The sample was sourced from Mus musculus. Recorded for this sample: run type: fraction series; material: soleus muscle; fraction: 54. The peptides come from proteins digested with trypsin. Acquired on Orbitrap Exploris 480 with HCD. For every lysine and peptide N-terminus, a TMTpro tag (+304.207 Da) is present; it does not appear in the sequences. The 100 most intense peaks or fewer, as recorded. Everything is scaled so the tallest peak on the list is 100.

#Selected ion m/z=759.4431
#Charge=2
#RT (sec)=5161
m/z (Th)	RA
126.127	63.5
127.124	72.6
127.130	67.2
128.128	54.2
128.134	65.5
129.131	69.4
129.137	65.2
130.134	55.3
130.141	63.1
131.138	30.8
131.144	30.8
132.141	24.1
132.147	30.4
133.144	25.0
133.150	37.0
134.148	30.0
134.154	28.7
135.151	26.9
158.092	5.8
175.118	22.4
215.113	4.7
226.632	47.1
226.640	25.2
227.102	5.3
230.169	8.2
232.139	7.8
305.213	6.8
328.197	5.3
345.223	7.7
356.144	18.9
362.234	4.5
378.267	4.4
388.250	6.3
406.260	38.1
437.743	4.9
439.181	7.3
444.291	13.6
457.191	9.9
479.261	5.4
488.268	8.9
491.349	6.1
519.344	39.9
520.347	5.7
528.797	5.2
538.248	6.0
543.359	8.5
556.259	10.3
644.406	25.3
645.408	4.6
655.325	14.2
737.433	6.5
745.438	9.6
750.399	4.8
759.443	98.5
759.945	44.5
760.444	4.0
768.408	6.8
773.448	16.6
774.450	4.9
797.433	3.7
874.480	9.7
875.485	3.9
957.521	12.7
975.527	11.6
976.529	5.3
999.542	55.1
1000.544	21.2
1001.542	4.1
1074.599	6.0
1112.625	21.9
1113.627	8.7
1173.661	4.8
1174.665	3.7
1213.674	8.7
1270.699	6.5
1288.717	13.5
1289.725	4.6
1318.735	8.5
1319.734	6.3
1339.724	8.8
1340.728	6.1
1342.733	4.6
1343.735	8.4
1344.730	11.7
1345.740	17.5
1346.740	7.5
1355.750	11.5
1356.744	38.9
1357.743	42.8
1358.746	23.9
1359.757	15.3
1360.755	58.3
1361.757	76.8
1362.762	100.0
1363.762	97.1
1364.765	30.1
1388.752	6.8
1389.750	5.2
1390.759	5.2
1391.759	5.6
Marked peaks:
759.44 → precursor++
127.12 → reporter ion
129.13 → reporter ion
127.13 → reporter ion
128.13 → reporter ion
129.14 → reporter ion
126.13 → reporter ion
130.14 → reporter ion
130.13 → reporter ion
999.54 → y9+
128.13 → reporter ion
759.95 → precursor++ iso1
519.34 → b2+
406.26 → b1+
133.15 → reporter ion
131.14 → reporter ion
131.14 → reporter ion
132.15 → reporter ion
134.15 → reporter ion
134.15 → reporter ion
135.15 → reporter ion
644.41 → y6+
133.14 → reporter ion
132.14 → reporter ion
175.12 → y1+
1112.63 → y10+
1000.54 → y9+ iso1
356.14 → int. PEE
773.45 → y7+
655.33 → int. PEETVV
444.29 → y4+
957.52 → b6-H2O+
975.53 → b6+
556.26 → int. PEETV
457.19 → int. PEET
874.48 → b5+
745.44 → b4+
1113.63 → y10+ iso1
543.36 → y5+
232.14 → y2+
345.22 → y3+
305.21 → whole tag
491.35 → a2+
1074.60 → b7+
158.09 → y1-NH3+
520.35 → b2+ iso1
328.20 → y3-NH3+
976.53 → b6+ iso1
774.45 → y7+ iso1
1173.66 → b8+
215.11 → y2-NH3+
645.41 → y6+ iso1
378.27 → a1+
1001.54 → y9+ iso2
760.44 → precursor++ iso2
875.49 → b5+ iso1
1174.67 → b8+ iso1
Top candidate: TLPEETVVIGR 99%
Chemical formula: C61[13C]7H117N15[15N]2O21; Calculated mass: 1516.8785 Da; Cleavages seen: 9 of 10; Source protein: F-box only protein 6 (Fbxo6, Q9QZN4); Protein positions: 261-271; Stretches of unproven order: P3-E4